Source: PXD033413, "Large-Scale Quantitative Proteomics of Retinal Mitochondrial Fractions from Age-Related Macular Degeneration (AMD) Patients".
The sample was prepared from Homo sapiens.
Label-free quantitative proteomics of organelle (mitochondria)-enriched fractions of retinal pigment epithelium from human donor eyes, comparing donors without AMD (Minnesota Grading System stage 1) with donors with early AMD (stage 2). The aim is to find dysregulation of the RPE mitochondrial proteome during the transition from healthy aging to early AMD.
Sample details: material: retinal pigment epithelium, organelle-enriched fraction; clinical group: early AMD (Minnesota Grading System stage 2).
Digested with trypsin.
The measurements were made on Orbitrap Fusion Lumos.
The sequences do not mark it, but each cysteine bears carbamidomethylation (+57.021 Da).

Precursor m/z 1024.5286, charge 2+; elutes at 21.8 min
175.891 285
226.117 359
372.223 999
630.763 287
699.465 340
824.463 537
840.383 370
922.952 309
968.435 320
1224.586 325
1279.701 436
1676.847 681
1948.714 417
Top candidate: TTETAQHAQGAKPQVQPQK
Estimated confidence: 0.90
Also possible: none found
Mods: none
Calculated monoisotopic mass: 2047.0447 Da
From protein: Ferrochelatase, mitochondrial (FECH, P22830)
Residues: 46-64
Taxon: Homo sapiens
Residues whose order the peaks leave open: T1-H7, G10-K12, P13-Q16, P17-K19
Labelled peaks: int. PQ at 226.117 | y3 at 372.223 | y7 at 824.463 | b8 at 840.383 | b9 at 968.435 | b12 at 1224.586 | y12 at 1279.701 | b16 at 1676.847